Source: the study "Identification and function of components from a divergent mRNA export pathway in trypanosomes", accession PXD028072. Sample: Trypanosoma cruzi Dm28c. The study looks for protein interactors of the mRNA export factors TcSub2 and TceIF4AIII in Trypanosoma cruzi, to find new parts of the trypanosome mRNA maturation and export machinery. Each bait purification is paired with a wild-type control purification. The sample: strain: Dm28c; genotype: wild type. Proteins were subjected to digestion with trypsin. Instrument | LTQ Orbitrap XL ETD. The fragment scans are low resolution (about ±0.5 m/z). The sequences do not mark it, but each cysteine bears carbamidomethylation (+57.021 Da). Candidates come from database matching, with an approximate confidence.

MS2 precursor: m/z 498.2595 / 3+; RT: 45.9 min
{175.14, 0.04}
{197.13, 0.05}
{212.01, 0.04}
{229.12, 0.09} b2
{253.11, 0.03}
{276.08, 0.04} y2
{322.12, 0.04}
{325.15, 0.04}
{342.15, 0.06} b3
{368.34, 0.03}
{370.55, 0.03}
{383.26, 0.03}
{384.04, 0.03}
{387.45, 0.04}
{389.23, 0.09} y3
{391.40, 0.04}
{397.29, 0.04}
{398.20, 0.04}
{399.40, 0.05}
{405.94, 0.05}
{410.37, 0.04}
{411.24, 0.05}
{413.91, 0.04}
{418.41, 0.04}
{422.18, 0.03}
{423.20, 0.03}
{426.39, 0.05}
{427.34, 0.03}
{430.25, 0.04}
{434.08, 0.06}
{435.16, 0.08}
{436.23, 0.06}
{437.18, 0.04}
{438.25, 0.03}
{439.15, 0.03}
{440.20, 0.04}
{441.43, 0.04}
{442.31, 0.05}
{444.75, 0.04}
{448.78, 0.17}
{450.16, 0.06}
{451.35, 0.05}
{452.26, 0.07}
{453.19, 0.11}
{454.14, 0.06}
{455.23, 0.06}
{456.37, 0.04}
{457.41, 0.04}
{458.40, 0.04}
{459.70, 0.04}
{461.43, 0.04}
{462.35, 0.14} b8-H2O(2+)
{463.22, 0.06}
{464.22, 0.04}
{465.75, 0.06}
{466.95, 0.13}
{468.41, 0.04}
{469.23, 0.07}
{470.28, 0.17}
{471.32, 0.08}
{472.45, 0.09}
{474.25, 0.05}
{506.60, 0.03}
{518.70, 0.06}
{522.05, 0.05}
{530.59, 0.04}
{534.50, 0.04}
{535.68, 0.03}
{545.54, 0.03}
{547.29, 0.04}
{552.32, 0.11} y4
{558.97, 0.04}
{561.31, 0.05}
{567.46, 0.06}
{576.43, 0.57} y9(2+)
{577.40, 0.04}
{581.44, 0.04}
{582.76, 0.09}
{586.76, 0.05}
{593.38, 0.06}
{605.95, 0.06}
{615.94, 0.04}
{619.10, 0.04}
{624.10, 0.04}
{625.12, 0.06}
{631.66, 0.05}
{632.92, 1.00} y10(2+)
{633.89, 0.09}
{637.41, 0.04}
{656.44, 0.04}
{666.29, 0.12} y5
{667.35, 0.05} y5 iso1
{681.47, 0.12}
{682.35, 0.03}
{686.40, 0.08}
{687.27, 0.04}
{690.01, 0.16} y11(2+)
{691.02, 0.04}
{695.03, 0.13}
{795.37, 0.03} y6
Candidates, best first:
- NNIDKLENYIEK, 99%
Elemental formula: C65H105N17O23
Theoretical neutral mass: 1491.7569 Da
Mass error: -0.2 ppm
Explained intensity: 35%
Backbone bonds with an ion: 8 of 11
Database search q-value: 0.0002
Taxon: Trypanosoma cruzi
Precursor neutral mass: 1491.757 Da
Order taken from the database: D4-L6, E11-K12